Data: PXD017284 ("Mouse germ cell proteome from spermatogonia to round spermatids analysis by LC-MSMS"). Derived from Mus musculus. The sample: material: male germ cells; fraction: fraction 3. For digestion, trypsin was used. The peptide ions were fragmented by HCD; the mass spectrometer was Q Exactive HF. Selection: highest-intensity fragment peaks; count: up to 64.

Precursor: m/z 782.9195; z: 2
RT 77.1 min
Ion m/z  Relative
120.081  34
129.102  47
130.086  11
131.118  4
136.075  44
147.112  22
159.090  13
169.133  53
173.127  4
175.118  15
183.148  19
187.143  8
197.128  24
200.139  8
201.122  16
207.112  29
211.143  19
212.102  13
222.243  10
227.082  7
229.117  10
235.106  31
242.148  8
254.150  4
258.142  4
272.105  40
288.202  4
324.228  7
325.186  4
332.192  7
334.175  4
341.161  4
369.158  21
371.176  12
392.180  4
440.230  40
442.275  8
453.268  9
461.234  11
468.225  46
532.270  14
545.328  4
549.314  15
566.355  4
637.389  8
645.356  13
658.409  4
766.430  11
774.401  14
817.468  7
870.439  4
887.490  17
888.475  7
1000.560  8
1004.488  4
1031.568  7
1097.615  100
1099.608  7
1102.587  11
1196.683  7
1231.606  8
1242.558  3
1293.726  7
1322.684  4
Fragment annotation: 1097.615 -> y10; 129.102 -> y1-H2O; 468.225 -> b4; 272.105 -> b2; 440.230 -> a4; 147.112 -> y1; 369.158 -> b3; 549.314 -> y10++; 532.270 -> y5; 774.401 -> y7; 645.356 -> y6; 461.234 -> y4; 130.086 -> y1-NH3; 453.268 -> int PLLE; 637.389 -> int PLLELA; 1000.560 -> y9; 332.192 -> y3; 1293.726 -> y12; 324.228 -> int PLL; 1196.683 -> y11; 258.142 -> y2-NH3; 341.161 -> a3; 566.355 -> int PLLEL
Putative IDs:
* C(+39.99)KPVPLLELAEGQK 0.75
Observed mass: 1563.824 Da